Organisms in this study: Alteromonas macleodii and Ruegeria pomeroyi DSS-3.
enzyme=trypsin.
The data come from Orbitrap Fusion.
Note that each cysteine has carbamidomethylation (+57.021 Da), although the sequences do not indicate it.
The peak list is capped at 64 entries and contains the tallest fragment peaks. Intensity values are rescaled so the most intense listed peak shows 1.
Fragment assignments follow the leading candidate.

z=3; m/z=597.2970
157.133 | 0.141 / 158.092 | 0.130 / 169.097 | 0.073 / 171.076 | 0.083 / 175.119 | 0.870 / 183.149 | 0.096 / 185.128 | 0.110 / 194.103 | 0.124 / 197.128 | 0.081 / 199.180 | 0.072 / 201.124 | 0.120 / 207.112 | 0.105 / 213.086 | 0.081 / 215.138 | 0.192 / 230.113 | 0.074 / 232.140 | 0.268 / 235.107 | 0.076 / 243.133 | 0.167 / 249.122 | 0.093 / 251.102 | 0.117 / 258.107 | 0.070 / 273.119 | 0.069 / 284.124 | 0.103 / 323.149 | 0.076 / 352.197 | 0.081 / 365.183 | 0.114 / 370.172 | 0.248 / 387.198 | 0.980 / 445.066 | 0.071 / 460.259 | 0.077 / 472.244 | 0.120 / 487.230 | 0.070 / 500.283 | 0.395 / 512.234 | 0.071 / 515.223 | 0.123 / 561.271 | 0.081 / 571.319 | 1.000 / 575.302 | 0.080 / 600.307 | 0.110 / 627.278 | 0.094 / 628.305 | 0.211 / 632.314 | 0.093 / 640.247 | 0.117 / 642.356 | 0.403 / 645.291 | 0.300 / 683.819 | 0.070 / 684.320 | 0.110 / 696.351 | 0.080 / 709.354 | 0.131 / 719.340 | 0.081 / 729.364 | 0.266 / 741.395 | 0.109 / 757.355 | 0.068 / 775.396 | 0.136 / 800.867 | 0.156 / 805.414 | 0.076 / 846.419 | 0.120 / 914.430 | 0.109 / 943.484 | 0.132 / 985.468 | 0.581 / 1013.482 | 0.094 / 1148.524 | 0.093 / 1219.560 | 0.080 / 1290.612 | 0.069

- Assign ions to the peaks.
  175.119 is y1+ +R; 387.198 is y3+ +PD; 194.103 is y3++; 500.283 is y4+ +L; 571.319 is y5+ +A; 642.356 is y6+ +A; 805.414 is y7+ +Y; 515.223 is b4+; 628.305 is b5+ +L; 741.395 is b6+ +L; 985.468 is b8+ +ED; 1148.524 is b9+ +Y; 1219.560 is b10+ +A; 158.092 is y1-NH3+; 273.119 is y2-NH3+; 370.172 is y3-NH3+; 249.122 is a2+; 487.230 is a4+; 157.133 is AL-CO internal; 185.128 is AL internal; 207.112 is YA-CO internal; 213.086 is PD internal; 215.138 is LE-CO internal; 235.107 is YA internal; 243.133 is LE internal; 352.197 is THL internal

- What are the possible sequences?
  1. FETHLLEDYAALPDR, 0.99